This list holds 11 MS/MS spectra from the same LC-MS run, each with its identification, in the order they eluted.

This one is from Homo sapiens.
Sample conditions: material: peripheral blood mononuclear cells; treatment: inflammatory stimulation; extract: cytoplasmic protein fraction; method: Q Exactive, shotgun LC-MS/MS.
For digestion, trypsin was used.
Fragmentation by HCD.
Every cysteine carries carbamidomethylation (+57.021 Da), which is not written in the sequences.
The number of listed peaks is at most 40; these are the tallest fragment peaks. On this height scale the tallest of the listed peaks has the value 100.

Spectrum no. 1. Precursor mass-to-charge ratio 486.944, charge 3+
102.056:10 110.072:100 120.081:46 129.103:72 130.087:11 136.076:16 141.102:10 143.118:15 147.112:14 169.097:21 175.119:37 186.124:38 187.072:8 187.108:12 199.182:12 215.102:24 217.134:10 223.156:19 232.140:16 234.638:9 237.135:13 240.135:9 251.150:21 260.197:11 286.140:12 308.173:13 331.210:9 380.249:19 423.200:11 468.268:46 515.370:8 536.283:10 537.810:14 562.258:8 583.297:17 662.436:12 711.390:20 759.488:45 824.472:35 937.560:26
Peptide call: VDAVHLLKDHVGR, 99%
Mods: none
Share of listed intensity explained: 54%
Bond coverage: 11 of 12
Measured neutral mass: 1457.810 Da
Fragment annotation:
110.072	H immonium
175.119	y1
187.072	internal DA
187.108	a2
215.102	b2
223.156	internal HL-28
232.140	y2
234.638	y4(2+)
237.135	internal VH
251.150	internal HL
286.140	b3
308.173	internal AVH
331.210	y3
423.200	internal DAVH
468.268	y4
537.810	y9(2+)
583.297	y5
711.390	y6
824.472	y7
937.560	y8

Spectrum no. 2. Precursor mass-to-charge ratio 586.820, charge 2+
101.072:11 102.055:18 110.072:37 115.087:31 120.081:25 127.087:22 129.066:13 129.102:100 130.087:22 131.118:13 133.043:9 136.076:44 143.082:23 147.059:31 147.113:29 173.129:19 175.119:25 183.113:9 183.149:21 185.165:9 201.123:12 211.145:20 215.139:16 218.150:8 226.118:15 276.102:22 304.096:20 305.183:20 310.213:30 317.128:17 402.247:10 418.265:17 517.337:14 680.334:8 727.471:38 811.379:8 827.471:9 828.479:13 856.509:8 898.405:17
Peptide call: (carb)-AAMEPIVISAK, 99%
Mods: carbamylation on the N-terminus
Share of listed intensity explained: 40%
Bond coverage: 7 of 10
Measured neutral mass: 1171.625 Da
Fragment annotation:
102.055	E immonium
129.102	y1-18
130.087	y1-17
147.113	y1
201.123	y2-17
218.150	y2
305.183	y3
310.213	internal PIV
317.128	b3
418.265	y4
517.337	y5
727.471	y7
856.509	y8

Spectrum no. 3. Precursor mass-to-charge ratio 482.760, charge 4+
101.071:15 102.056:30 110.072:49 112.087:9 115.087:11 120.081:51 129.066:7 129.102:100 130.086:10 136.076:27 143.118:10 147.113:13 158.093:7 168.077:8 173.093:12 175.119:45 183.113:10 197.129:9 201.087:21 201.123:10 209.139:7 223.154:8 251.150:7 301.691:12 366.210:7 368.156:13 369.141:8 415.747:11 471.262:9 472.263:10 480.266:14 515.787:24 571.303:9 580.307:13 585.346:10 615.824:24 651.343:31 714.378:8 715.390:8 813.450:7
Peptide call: QGAELKAAEAEVELSARR, 99%
Mods: none
Share of listed intensity explained: 56%
Bond coverage: 10 of 17
Measured neutral mass: 1927.011 Da
Fragment annotation:
101.071	a1
102.056	E immonium
112.087	R-17 immonium
129.066	internal GA
158.093	a2
168.077	b2-18
173.093	internal AE-28
175.119	y1
183.113	internal LS-18
201.087	internal AE
201.123	internal LS
301.691	y5(2+)
366.210	y6(2+)
368.156	b4-18
369.141	b4-17
415.747	y7(2+)
471.262	y8-18(2+)
472.263	y4-17
480.266	y8(2+)
515.787	y9(2+)
571.303	y10-18(2+)
580.307	y10(2+)
585.346	y5-17
615.824	y11(2+)
651.343	y12(2+)
715.390	y13(2+)
813.450	y7-17

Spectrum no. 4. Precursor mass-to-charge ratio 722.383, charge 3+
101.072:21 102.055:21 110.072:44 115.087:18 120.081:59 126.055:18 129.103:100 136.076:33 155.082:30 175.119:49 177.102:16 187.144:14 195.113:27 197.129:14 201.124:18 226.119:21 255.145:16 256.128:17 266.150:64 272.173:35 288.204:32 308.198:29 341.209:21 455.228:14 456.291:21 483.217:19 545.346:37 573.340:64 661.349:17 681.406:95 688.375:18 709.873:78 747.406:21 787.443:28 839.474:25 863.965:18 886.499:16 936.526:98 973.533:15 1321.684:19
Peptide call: SSPPAPPLPPGSGSPGTPQALPR, 90%
Mods: none
Share of listed intensity explained: 54%
Bond coverage: 8 of 22
Measured neutral mass: 2164.127 Da
Fragment annotation:
101.072	Q immonium
175.119	y1
255.145	y2-17
256.128	internal PGT
266.150	internal PPA
272.173	y2
308.198	internal PPL
341.209	y6(2+)
456.291	y4
483.217	internal PPGSGS
573.340	internal PPAPPL
661.349	y14(2+)
681.406	y6
709.873	y15(2+)
747.406	b8
839.474	y8
936.526	y9
1321.684	y14

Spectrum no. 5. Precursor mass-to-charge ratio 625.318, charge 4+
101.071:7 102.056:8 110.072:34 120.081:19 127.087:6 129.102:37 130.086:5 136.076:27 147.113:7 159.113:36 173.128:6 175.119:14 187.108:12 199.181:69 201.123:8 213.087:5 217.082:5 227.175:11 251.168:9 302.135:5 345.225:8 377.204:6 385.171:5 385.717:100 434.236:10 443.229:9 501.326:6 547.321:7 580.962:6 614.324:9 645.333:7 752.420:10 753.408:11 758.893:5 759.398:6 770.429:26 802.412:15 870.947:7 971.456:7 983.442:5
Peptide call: LISVDTEHSNIYLQN(deam)GPDRIGR, 90%
Mods: deamidation on N15
Share of listed intensity explained: 80%
Bond coverage: 10 of 21
Measured neutral mass: 2497.243 Da
Fragment annotation:
101.071	Q immonium
102.056	E immonium
110.072	H immonium
136.076	Y immonium
159.113	internal SV-28
173.128	internal IS-28
175.119	y1
187.108	internal SV
199.181	a2
201.123	internal IS
213.087	internal PD
217.082	internal DT
227.175	b2
251.168	y4(2+)
302.135	internal SVD
345.225	y3
377.204	y7-17(2+)
385.717	y7(2+)
443.229	y8(2+)
501.326	y4
580.962	y15(3+)
645.333	y11(2+)
752.420	y7-18
753.408	y7-17
758.893	y13(2+)
759.398	y13(2+) 13C
770.429	y7
802.412	y14(2+)
870.947	y15(2+)

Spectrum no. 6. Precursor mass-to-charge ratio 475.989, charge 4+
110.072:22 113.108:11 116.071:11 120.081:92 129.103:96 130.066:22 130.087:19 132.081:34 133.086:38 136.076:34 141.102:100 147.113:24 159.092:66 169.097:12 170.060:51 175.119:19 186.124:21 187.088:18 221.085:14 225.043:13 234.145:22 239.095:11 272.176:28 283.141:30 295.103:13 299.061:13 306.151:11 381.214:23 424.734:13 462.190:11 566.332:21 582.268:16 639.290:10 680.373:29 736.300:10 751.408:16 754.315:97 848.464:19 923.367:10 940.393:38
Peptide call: LWGDRYFDPANGKFSK, 90%
Mods: none
Share of listed intensity explained: 48%
Bond coverage: 7 of 15
Measured neutral mass: 1899.927 Da
Fragment annotation:
120.081	F immonium
129.103	y1-18
130.087	y1-17
136.076	Y immonium
147.113	y1
159.092	W immonium
234.145	y2
272.176	a2
283.141	internal PAN
306.151	b5-17(2+)
381.214	y3
424.734	y8(2+)
566.332	y5
582.268	internal DRYF
680.373	y6
751.408	y7
848.464	y8

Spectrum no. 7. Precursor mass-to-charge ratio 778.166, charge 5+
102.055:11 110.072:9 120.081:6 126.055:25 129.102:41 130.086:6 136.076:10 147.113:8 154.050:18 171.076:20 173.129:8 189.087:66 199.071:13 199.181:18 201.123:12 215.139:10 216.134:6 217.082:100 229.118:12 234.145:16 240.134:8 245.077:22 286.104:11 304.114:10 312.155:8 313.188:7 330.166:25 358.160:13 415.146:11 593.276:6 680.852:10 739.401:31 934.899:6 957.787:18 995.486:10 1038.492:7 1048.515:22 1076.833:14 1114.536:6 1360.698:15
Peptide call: SESELIDELSEDFDRSECKEKPSKPTEKTEESK, 90%
Mods: only the fixed ones
Share of listed intensity explained: 77%
Bond coverage: 12 of 32
Measured neutral mass: 3885.794 Da
Fragment annotation:
102.055	E immonium
120.081	F immonium
129.102	y1-18
130.086	y1-17
147.113	y1
173.129	internal LS-28
189.087	a2
199.071	b2-18
201.123	internal LS
216.134	y2-18
217.082	b2
229.118	internal ID
234.145	y2
245.077	internal DE
286.104	b3-18
304.114	b3
312.155	internal SEL-18
313.188	internal KPS
330.166	internal SEL
358.160	internal IDE
415.146	b4-18
593.276	y5
680.852	y12(2+)
957.787	y24(3+)
995.486	y25(3+)
1038.492	y26(3+)
1048.515	y9
1076.833	y27(3+)
1114.536	y28(3+)
1360.698	y12

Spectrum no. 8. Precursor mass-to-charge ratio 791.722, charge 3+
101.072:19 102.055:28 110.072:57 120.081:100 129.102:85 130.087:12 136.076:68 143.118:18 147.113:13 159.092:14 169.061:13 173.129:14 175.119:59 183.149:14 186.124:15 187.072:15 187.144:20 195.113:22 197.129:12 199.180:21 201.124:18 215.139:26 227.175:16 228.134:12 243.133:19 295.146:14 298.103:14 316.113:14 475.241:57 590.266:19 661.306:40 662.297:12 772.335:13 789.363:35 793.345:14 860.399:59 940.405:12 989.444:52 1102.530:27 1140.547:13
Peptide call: EGEYGKFFVTLLEAQADYHR, 99%
Mods: none
Share of listed intensity explained: 81%
Bond coverage: 10 of 19
Measured neutral mass: 2372.144 Da
Fragment annotation:
101.072	Q immonium
102.055	a1
110.072	H immonium
120.081	F immonium
136.076	Y immonium
169.061	b2-18
173.129	internal VT-28
175.119	y1
186.124	internal GK
187.072	b2
187.144	internal TL-28
197.129	internal TL-18
199.180	internal LL-28
201.124	internal VT
215.139	internal TL
227.175	internal LL
243.133	internal LE
295.146	internal FF
298.103	b3-18
316.113	b3
475.241	y3
590.266	y4
661.306	y5
772.335	y6-17
789.363	y6
793.345	b7-18
860.399	y7
989.444	y8
1102.530	y9
1140.547	b10-18

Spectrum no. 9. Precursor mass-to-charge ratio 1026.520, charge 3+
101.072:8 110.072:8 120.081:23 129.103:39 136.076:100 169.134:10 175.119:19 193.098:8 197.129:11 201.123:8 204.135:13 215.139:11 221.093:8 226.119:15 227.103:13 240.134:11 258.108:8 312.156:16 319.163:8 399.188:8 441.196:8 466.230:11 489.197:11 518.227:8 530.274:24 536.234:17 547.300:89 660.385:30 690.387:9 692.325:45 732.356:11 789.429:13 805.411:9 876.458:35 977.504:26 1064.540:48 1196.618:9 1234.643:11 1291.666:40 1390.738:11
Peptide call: LGYSDITIFEKQEYVGGLSTSEIPQFR, 90%
Mods: none
Share of listed intensity explained: 72%
Bond coverage: 11 of 26
Measured neutral mass: 3076.538 Da
Fragment annotation:
101.072	Q immonium
120.081	F immonium
136.076	Y immonium
175.119	y1
193.098	internal GY-28
197.129	internal IT-18
201.123	internal LS
215.139	internal IT
221.093	internal GY
226.119	internal PQ
258.108	internal QE
518.227	b5-18
530.274	y4-17
536.234	b5
547.300	y4
660.385	y5
732.356	b7-18
789.429	y6
876.458	y7
977.504	y8
1064.540	y9
1234.643	y11
1291.666	y12
1390.738	y13

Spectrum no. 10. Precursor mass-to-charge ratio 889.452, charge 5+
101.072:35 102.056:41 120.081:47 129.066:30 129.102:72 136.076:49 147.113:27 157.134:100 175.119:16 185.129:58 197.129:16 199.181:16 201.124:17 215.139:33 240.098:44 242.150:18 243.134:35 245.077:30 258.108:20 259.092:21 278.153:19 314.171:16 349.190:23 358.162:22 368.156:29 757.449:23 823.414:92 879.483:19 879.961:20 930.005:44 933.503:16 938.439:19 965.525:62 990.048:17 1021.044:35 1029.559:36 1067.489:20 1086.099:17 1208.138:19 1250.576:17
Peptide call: ALEQQVEEMKTQLEELEDELQATEDAKLRLEVNLQAMK, 90%
Mods: none
Share of listed intensity explained: 52%
Bond coverage: 12 of 37
Measured neutral mass: 4442.224 Da
Fragment annotation:
101.072	Q immonium
102.056	E immonium
129.102	y1-18
147.113	y1
157.134	a2
185.129	b2
278.153	y2
314.171	b3
349.190	y3
358.162	internal VEE
757.449	y13(2+)
879.483	y15(2+)
930.005	y16(2+)
965.525	y17(2+)
1021.044	y18-17(2+)
1029.559	y18(2+)
1086.099	y19(2+)
1208.138	y21(2+)

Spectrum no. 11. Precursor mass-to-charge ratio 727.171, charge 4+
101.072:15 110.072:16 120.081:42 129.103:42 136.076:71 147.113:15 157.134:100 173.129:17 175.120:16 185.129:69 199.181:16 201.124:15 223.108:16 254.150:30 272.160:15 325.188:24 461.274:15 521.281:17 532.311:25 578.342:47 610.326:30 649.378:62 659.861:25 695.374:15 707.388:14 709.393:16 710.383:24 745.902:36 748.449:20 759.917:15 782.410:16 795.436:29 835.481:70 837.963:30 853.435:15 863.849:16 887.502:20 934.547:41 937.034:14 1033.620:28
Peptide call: ALASILLQDHIRDLDVVVVSVAGAFRK, 90%
Mods: none
Share of listed intensity explained: 61%
Bond coverage: 10 of 26
Measured neutral mass: 2904.655 Da
Fragment annotation:
101.072	Q immonium
110.072	H immonium
120.081	F immonium
129.103	y1-18
147.113	y1
157.134	a2
173.129	internal SI-28
185.129	b2
201.124	internal SI
254.150	internal LAS-18
272.160	internal LAS
578.342	y5
649.378	y6
748.449	y7
835.481	y8
837.963	b15(2+)
887.502	b16(2+)
934.547	y9
937.034	b17(2+)
1033.620	y10